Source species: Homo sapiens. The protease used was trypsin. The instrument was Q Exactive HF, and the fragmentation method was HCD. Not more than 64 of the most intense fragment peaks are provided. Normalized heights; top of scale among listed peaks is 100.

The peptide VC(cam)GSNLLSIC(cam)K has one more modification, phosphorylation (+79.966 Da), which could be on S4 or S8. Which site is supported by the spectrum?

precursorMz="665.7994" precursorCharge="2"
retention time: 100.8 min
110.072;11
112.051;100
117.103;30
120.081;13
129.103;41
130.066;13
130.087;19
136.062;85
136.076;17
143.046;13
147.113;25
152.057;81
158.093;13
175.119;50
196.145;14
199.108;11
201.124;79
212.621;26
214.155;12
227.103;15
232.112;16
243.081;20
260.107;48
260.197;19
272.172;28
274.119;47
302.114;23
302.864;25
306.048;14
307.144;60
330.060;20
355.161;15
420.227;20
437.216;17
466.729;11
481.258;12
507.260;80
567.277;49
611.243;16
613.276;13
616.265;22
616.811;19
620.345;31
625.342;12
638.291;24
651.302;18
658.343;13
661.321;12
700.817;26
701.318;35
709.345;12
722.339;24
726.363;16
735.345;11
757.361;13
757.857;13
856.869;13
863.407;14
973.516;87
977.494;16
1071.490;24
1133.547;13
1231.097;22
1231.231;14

S4 is the site: VC(cam)GS(ph)NLLSIC(cam)K. Localization to S4 is in line with y(4) at 507.260 and y(5) at 620.345; localization to S8 is not.

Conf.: very strong, 99%
Identified fragments: y(1)-H2O 129.10; y(1)-NH3 130.09; y(1) 147.11; a(2) 232.11; b(2) 260.11; y(2) 307.14; y(3) 420.23; y(4) 507.26; y(10)-H3PO4^2 567.28; b(6)-H3PO4 613.28; y(10)^2 616.27; p-H3PO4^2 616.81; y(5) 620.35; b(7)-H3PO4 726.36; y(9)-H3PO4 973.52; y(9) 1071.49; y(10)-H3PO4 1133.55